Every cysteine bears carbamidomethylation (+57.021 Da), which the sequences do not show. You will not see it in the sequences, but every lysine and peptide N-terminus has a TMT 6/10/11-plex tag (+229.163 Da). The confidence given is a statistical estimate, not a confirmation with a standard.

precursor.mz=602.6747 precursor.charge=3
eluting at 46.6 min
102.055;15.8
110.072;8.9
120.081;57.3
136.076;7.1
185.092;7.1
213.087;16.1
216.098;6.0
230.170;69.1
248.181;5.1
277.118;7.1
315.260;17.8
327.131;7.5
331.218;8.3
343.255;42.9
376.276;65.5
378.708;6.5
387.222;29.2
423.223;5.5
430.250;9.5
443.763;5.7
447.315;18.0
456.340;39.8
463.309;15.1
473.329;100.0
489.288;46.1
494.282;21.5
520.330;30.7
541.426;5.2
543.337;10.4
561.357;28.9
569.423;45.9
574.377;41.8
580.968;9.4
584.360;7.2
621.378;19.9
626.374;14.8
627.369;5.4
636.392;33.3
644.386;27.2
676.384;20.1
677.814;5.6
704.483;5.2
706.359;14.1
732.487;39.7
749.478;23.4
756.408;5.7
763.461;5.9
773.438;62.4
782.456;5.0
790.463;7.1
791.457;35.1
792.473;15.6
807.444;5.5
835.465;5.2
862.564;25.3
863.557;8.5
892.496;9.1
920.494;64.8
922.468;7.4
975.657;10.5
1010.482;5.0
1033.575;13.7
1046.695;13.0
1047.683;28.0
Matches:
- AELTFELPDNAK: high, 99%
Modifications: only the fixed ones | Formula: C76[13C]8H134N16[15N]2O25 | Explained intensity: 43% | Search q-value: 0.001 | Source protein: Transmembrane emp24 domain-containing protein 3 (Tmed3, Q6AY25) | Protein positions: 31-42 | Species: Rattus norvegicus | Neutral mass: 1805.002 Da | Peptide ends: one end was not made by the enzyme
Peak labels:
ion	m/z
y1	376.276
y2	447.315
y3	561.357
y4	676.384
y5	773.438
y5++	387.222
y6++	443.763
b2	430.250
b3	543.337
b4	644.386
b5	791.457
b6	920.494
b7	1033.575
y5-NH3	756.408
y5-NH3++	378.708
b4-H2O	626.374
a5	763.461
a6	892.496
int. PDN	327.131
immonium E	102.055
immonium F	120.081
intact tag	230.170

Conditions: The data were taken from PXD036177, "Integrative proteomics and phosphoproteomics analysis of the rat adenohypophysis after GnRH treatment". Species sampled: Rattus norvegicus. The sample: material: adenohypophysis; multiplexed conditions: negative control and GnRH (gonadorelin) treated. The digesting enzyme was trypsin. Tandem mass spectra were obtained on Q Exactive HF by means of HCD fragmentation.